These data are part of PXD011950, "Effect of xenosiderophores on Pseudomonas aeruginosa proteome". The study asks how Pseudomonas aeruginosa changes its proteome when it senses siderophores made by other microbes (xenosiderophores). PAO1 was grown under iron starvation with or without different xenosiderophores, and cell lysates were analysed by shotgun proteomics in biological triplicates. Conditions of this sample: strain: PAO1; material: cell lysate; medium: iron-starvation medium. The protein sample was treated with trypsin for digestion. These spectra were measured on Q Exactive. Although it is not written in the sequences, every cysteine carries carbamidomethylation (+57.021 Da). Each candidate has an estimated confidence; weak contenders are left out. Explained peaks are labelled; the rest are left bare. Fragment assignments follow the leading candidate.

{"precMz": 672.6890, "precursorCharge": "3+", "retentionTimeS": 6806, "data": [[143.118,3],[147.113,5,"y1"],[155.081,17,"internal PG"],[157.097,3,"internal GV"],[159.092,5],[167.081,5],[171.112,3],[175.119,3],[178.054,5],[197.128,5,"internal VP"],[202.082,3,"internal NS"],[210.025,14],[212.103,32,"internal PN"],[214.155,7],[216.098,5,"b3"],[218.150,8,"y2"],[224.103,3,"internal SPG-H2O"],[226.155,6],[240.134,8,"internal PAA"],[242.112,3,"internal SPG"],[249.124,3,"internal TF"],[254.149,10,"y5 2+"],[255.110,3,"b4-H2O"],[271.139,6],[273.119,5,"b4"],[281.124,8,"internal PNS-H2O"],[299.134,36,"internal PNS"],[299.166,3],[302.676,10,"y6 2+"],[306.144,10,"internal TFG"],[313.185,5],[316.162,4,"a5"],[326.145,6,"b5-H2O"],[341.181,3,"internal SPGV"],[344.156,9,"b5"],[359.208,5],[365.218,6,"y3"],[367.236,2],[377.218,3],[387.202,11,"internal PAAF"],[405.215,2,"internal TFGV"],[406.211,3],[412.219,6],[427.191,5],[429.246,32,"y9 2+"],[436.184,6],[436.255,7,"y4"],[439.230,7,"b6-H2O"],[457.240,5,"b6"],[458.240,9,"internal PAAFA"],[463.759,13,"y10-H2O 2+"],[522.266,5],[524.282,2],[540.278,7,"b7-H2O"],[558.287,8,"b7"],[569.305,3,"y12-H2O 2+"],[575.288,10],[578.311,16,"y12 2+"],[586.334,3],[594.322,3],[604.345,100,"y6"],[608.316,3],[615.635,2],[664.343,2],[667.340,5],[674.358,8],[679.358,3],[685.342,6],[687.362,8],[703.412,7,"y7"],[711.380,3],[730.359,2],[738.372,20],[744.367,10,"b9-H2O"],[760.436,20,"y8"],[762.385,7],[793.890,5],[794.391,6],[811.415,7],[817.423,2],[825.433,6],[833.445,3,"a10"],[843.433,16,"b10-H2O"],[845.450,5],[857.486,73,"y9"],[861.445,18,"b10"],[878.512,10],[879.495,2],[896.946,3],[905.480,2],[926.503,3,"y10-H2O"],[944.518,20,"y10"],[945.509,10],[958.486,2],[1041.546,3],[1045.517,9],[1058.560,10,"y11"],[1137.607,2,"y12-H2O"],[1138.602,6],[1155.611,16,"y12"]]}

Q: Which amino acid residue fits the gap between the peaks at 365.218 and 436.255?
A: The difference is 71.037, which corresponds to alanine (A), residue mass 71.037.

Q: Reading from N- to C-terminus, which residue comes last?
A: Lysine, written K.

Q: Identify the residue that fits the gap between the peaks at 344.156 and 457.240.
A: Taking the difference yields 113.084, in agreement with leucine or isoleucine (L/I), residue mass 113.084.

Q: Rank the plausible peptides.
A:
  AGSGALTFGVPNSPGVPAAFAK (confident, 99%)

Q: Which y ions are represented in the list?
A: y1, y2, y3, y4, y5, y6, y7, y8, y9, y10, y11 and y12.

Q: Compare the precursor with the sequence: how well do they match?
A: theoretical_mz=672.6898; error=-1.2 ppm.